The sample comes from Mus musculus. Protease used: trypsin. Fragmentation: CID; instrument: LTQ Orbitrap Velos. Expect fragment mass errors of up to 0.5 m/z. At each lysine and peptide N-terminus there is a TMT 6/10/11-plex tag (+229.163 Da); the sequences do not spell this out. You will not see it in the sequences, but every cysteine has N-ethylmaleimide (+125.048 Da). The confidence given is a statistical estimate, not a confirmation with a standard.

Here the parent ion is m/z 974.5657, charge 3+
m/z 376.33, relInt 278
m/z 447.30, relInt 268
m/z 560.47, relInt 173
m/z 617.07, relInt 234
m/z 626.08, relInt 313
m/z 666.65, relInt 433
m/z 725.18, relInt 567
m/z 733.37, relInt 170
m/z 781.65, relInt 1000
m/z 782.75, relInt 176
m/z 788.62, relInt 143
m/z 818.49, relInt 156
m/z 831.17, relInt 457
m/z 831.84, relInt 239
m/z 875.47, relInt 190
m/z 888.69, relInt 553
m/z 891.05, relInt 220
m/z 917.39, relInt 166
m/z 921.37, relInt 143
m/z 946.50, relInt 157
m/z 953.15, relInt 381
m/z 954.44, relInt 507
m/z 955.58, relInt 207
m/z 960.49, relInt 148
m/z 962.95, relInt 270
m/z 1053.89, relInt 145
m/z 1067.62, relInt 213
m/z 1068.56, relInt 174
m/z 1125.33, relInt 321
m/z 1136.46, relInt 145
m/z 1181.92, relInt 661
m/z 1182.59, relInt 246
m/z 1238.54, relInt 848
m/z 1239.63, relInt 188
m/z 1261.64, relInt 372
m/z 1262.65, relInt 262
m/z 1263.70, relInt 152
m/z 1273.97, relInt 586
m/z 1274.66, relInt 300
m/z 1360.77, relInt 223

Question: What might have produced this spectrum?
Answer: IAQVAAATGHTVVLVDQTEDILAK
Reliability: very strong, 99%

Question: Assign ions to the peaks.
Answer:
b_14^2	781.65
b_22^2	1238.54
b_21^2	1181.92
b_23^2	1273.97
b_13^2	725.18
b_16^2	888.69
b_15^2	831.17
y_9	1261.64
b_20^2	1125.33
b_11^2	626.08
y_1	376.33
y_2	447.30
y_9 13C	1262.65
y_10	1360.77
b_19^2	1067.62
y_3	560.47
y_15-H2O^2	946.50
y_5	788.62

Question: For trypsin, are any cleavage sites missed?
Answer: Missed sites: 0.

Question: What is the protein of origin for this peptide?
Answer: Hydroxyacyl-coenzyme A dehydrogenase, mitochondrial (Hadh, Q61425), residues 42 to 65.

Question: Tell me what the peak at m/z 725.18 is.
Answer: m/z 725.18 corresponds to b_13^2, i.e. the first 13 residues (IAQVAAATGHTVV), charge 2+.

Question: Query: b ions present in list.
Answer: b11, b13, b14, b15, b16, b19, b20, b21, b22 and b23.